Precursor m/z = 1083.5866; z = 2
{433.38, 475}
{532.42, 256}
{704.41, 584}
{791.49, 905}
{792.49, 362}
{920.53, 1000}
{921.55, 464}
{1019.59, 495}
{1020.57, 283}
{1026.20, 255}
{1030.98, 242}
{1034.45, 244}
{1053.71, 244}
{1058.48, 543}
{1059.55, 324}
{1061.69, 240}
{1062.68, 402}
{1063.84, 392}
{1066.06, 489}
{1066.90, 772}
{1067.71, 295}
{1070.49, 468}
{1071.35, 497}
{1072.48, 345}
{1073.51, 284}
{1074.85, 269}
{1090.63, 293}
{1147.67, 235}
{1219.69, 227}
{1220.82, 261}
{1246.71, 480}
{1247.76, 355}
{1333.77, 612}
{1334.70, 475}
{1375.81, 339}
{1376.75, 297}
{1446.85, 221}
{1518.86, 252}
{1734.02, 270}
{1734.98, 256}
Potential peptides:
1. FALGIFAINEAVESGDVGK[TMT6plex] (confidence 0.99)
PTMs: a TMT 6/10/11-plex tag on K19; Molecular formula: C96[13C]4H157N22[15N]O30; Precursor error: +0.7 ppm; Share of listed intensity explained: 58%; Backbone bonds with an ion: 10 of 18; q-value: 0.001; Protein: Ras GTPase-activating-like protein IQGAP1 (IQGAP1, P46940); Location: 623-641; Organism: Homo sapiens; Residues the ladder does not order: F1-A7, G15-D16, G18-K19
Interpreted peaks: y_2 at 433.38 | y_3 at 532.42 | y_5 at 704.41 | y_6 at 791.49 | y_6 13C at 792.49 | y_7 at 920.53 | y_7 13C at 921.55 | y_8 at 1019.59 | y_8 13C at 1020.57 | precursor-H2O++ at 1074.85 | y_9 at 1090.63 | b_11 at 1147.67 | y_10 at 1219.69 | b_12 at 1246.71 | b_12 13C at 1247.76 | y_11 at 1333.77 | y_11 13C at 1334.70 | b_13 at 1375.81 | b_13 13C at 1376.75 | y_12 at 1446.85 | b_17 at 1734.02 | b_17 13C at 1734.98

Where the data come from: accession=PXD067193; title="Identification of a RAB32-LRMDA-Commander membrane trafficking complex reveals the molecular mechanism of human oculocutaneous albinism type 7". Source species: Homo sapiens. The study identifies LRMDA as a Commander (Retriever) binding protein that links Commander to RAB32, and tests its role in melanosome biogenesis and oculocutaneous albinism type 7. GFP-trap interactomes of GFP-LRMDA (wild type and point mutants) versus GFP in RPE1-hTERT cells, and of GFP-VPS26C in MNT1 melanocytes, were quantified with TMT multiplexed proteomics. Sample details: material: GFP-trap pulldown from cultured cells; treatment: GFP-trap pull-down; method: TMT 10plex, high-pH fractionated, SPS-MS3, Proteome Discoverer result file. Proteins were proteolysed with trypsin. Ion dissociation was performed by CID. The fragment scans are low resolution (about ±0.5 m/z).